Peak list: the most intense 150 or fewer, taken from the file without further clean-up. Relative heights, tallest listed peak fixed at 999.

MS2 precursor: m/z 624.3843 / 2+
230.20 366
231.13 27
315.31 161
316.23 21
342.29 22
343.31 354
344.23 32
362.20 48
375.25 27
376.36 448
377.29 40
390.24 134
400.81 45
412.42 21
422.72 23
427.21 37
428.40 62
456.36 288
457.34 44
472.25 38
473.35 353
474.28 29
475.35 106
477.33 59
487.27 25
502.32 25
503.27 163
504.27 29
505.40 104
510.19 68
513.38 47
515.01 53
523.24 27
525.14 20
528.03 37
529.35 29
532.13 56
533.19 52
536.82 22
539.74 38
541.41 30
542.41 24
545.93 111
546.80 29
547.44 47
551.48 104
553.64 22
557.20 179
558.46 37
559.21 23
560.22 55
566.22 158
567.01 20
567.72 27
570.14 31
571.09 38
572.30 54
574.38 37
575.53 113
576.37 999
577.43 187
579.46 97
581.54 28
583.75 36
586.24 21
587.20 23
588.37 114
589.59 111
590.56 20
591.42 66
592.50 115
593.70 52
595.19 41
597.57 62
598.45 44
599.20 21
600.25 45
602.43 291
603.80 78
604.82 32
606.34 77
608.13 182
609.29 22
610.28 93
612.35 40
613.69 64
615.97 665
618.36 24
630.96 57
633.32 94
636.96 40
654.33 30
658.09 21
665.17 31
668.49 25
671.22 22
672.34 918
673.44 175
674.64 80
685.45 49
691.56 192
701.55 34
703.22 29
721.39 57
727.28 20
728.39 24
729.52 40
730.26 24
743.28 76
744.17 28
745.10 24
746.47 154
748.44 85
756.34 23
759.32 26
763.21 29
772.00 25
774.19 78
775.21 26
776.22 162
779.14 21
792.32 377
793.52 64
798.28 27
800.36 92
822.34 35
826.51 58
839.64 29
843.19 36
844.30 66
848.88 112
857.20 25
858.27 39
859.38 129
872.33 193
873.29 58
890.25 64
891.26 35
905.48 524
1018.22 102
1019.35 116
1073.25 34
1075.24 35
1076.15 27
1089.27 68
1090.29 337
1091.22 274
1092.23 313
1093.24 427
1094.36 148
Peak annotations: 376.36 y1 +K(+229.16); 505.40 y2 +E; 576.37 y3 +A; 691.56 y4 +D; 792.32 y5 +T; 905.48 y6 +L; 343.31 b1 +(+229.16)-L; 456.36 b2 +L; 557.20 b3 +T; 672.34 b4 +D; 872.33 b6 +AE; 315.31 a1; 428.40 a2; 529.35 a3; 377.29 y1 isotope; 457.34 b2 isotope; 577.43 y3 isotope; 673.44 b4 isotope; 873.29 b6 isotope
Sequence: (+229.16)-LLTDAEK(+229.16) (prob. 99%)
PTMs: a TMT 6/10/11-plex tag on the N-terminus and a TMT 6/10/11-plex tag on K7; Theoretical neutral mass: 1246.7538 Da; Mass error: +0.2 ppm; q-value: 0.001; Source protein: Transcription factor SOX-3 (SOX3, P41225); Location: 179-185; Taxon: Homo sapiens; Observed mass: 1246.754 Da; Residues whose order the peaks leave open: none

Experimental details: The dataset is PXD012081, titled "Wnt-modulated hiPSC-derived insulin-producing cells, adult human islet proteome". The sample was sourced from Homo sapiens. Sample details: run type: fraction series; material: hiPSC-derived pancreatic endocrine cells and adult pancreatic islets (mixed in TMT pool); extract: basic pH reversed-phase peptide fraction. The digesting enzyme was trypsin. The spectra come from Orbitrap Fusion, and fragmentation was by CID. The fragment scans are low resolution (about ±0.5 m/z).